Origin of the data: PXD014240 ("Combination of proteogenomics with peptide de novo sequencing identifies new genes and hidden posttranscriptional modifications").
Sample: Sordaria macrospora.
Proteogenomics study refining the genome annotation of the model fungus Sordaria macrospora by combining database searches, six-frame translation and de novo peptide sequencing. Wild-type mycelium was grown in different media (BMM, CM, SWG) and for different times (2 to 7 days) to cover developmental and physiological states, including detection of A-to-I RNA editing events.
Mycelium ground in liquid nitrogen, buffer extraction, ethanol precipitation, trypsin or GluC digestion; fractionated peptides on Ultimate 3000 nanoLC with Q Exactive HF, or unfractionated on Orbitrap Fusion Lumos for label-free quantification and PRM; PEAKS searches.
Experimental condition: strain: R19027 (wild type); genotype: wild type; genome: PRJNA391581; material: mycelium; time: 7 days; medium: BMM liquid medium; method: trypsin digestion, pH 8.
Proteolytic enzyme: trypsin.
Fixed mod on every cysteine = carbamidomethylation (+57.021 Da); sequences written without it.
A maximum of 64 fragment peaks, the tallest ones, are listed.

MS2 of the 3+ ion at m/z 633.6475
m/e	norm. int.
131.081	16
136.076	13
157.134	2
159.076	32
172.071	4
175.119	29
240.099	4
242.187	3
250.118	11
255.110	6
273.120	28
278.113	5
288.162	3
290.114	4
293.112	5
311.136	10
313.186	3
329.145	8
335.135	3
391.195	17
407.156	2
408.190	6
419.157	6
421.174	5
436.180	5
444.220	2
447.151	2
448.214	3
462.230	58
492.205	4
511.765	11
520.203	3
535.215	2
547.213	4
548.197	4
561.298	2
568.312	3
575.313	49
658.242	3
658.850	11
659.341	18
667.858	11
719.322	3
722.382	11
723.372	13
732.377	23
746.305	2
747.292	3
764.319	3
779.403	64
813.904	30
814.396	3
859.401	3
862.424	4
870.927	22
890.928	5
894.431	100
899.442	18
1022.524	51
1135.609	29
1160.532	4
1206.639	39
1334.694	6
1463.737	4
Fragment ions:
- y1+ +R, 175.119
- y3+ +TD, 391.195
- y4+ +A, 462.230
- y5+ +L, 575.313
- y5++, 288.162
- y6+ +F, 722.382
- y7+ +G, 779.403
- y8+ +D, 894.431
- y9+ +K, 1022.524
- y9++, 511.765
- y10+ +L, 1135.609
- y10++, 568.312
- y11+ +A, 1206.639
- y12+ +Q, 1334.694
- y12++, 667.858
- y13+ +E, 1463.737
- y13++, 732.377
- y14++ +Y, 813.904
- y15++ +N, 870.927
- y16++ +G, 899.442
- b2+ +TG, 159.076
- b3+ +N, 273.120
- b4+ +Y, 436.180
- b7+ +EQA, 764.319
- y4-H2O+, 444.220
- y12-H2O++, 658.850
- y12-NH3++, 659.341
- y13-H2O++, 723.372
- y15-NH3++, 862.424
- y16-NH3++, 890.928
- b3-H2O+, 255.110
- b4-NH3+, 419.157
- b5-H2O+, 547.213
- b5-NH3+, 548.197
- b7-H2O+, 746.305
- b7-NH3+, 747.292
- b8-H2O+, 859.401
- b11-NH3+, 1160.532
- a2+, 131.081
- a4+, 408.190
- int GN, 172.071
- int LK, 242.187
- int NY-CO, 250.118
- int NY, 278.113
- int YE, 293.112
- int EQA-H2O, 311.136
- int QAL, 313.186
- int EQA, 329.145
- int GNY, 335.135
- int NYE, 407.156
- int YEQ, 421.174
- int YEQA, 492.205
- int NYEQ, 535.215
- imm(Y), 136.076
Possible identities:
- TGNYEQALKDGFLATDR - 99%
Elemental formula: C82H127N23O29; Explained intensity: 97%; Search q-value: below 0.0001; Protein match: Protein phosphatase 2C homolog 2 (SMACR_06516, A0A8S8ZGC1); Order taken from the database: T15-D16